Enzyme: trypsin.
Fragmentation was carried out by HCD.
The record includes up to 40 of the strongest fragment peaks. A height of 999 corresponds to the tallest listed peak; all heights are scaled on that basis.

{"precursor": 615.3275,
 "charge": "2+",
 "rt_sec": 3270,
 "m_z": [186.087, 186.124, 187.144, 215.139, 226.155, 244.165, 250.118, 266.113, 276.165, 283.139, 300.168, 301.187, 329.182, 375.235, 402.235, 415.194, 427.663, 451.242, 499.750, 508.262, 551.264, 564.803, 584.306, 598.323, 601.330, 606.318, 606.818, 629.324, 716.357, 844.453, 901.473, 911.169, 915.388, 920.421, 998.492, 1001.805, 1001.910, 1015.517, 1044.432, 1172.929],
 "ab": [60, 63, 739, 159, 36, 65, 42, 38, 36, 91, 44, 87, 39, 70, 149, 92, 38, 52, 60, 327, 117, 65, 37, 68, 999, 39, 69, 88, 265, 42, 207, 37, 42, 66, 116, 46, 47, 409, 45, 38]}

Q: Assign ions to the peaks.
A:
* 276.165 = y2
* 375.235 = y3
* 601.330 = y5
* 716.357 = y6
* 844.453 = y7
* 901.473 = y8
* 451.242 = y8²⁺
* 1015.517 = y9
* 508.262 = y9²⁺
* 564.803 = y10²⁺
* 215.139 = b2
* 329.182 = b3
* 629.324 = b6
* 584.306 = y5-NH3
* 998.492 = y9-NH3
* 499.750 = y9-NH3²⁺
* 187.144 = a2
* 301.187 = a3
* 606.318 = precursor-H2O²⁺
* 606.818 = precursor-NH3²⁺
* 186.124 = internal-GK
* 300.168 = internal-NGK
* 415.194 = internal-NGKD

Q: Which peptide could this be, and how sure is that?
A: TINGKDPEVTR
Certainty: confident

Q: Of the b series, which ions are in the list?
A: b2, b3 and b6.

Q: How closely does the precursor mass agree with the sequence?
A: By calculation the m/z is 615.3279, which means an error of -0.6 ppm.